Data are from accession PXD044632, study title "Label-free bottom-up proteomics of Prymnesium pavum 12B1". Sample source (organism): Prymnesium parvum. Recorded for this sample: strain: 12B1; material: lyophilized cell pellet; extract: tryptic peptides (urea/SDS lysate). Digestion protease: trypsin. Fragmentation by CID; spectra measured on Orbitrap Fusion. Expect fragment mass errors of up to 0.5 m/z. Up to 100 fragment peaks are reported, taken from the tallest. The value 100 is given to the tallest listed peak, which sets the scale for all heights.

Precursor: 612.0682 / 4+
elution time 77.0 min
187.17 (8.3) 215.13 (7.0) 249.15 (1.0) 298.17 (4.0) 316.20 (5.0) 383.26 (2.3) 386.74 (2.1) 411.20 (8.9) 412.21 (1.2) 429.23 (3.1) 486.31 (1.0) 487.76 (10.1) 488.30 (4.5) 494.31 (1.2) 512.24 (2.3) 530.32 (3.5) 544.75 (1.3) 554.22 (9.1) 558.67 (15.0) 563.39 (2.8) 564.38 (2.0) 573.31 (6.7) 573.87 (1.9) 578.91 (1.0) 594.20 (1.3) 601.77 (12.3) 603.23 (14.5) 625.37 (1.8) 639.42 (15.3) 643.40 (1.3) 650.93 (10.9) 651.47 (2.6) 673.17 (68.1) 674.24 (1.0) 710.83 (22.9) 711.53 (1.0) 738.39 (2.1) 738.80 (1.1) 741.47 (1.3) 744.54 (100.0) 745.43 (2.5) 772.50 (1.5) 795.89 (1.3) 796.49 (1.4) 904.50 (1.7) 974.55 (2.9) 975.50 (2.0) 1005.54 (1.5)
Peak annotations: 386.74 -> y8(2+), 650.93 -> y13(2+), 563.39 -> y16(3+), 601.77 -> y17(3+), 639.42 -> y18(3+), 673.17 -> y19(3+), 710.83 -> y20(3+), 744.54 -> y21(3+), 215.13 -> b2, 316.20 -> b3, 429.23 -> b4, 530.32 -> b5, 573.31 -> b10(2+), 558.67 -> b15(3+), 488.30 -> y5-NH3, 298.17 -> b3-H2O, 411.20 -> b4-H2O, 512.24 -> b5-H2O, 187.17 -> a2, 412.21 -> b4-H2O 13C
First choice: DVTITLDC[Carbamidomethyl]ARPDSTKPGLLSSAK, probability 90%
Modified residues: carbamidomethylation on C8
Chemical formula: C103H177N29O37S
Precursor mass error: -5.9 ppm
Bonds covered: 8 of 22
Protein: Uncharacterized protein (AB1Y20_001295, A0AB34K7E0)
Protein positions: 171-193
Taxon: Prymnesium parvum
Observed mass: 2444.244 Da
Residues the ladder does not order: D1-V2, C8-R10, P11-K15, P16-K23